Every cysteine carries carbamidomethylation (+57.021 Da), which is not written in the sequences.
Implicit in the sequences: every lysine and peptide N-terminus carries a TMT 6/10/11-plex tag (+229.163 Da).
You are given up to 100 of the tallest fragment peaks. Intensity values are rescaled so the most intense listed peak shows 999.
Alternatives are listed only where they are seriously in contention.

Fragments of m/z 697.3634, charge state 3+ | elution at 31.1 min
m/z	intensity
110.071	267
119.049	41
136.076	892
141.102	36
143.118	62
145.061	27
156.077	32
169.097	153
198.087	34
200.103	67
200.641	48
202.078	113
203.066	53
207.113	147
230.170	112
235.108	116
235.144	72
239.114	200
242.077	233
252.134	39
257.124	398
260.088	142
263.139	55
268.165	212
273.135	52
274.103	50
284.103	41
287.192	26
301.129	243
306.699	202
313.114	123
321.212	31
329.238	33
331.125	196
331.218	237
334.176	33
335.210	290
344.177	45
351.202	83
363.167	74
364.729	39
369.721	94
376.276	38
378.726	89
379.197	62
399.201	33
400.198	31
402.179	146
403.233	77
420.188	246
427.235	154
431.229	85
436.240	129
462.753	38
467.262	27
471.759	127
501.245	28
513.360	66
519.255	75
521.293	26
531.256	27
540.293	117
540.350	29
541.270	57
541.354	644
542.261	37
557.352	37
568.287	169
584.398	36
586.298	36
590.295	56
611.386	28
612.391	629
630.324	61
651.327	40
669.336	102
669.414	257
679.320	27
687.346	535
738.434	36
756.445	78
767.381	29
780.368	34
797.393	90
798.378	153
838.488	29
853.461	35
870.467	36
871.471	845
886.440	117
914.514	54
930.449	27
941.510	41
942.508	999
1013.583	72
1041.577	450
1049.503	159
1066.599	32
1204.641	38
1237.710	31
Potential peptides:
1. TPLAGSDAVYAQPAVYHT, 99%
Modifications: only the fixed ones
Mass error: +0.0 ppm
Intensity explained: 78%
Bonds covered: 14 of 17
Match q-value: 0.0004
Precursor neutral mass: 2089.068 Da
Residues the ladder does not order: P2-L3, A11-Q12, H17-T18
Peak assignments:
- 257.124: y2
- 420.188: y3
- 519.255: y4
- 590.295: y5
- 687.346: y6
- 344.177: y6^2
- 886.440: y8
- 1049.503: y9
- 331.218: b1
- 541.354: b3
- 612.391: b4
- 669.414: b5
- 756.445: b6
- 871.471: b7
- 942.508: b8
- 1041.577: b9
- 1204.641: b10
- 239.114: y2-18
- 402.179: y3-18
- 501.245: y4-18
- 669.336: y6-18
- 797.393: y7-18
- 798.378: y7-17
- 399.201: y7-18^2
- 738.434: b6-18
- 853.461: b7-18
- 513.360: a3
- 584.398: a4
- 914.514: a8
- 1013.583: a9
- 141.102: internal PA-28
- 145.061: internal GS
- 169.097: internal PA
- 200.103: internal AQ
- 203.066: internal SD
- 207.113: internal YA-28
- 235.108: internal YA
- 235.144: internal VY-28
- 242.077: internal GSD-18
- 260.088: internal GSD
- 263.139: internal VY
- 268.165: internal PAV
- 273.135: internal YH-28
- 274.103: internal SDA
- 301.129: internal YH
- 331.125: internal AGSD
- 334.176: internal AVY
- 363.167: internal YAQ
- 400.198: internal VYH
- 431.229: internal PAVY
- 568.287: internal PAVYH
- 110.071: Imm-H
- 136.076: Imm-Y
- 230.170: tag ion

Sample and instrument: Source species: Chryseobacterium sp. P567. Experimental condition: strain: WX1; material: cells; time: 24 h; medium: doxycycline degradation medium. Peptides were generated by digestion with trypsin. Spectra were recorded on Orbitrap Exploris 480 using HCD fragmentation.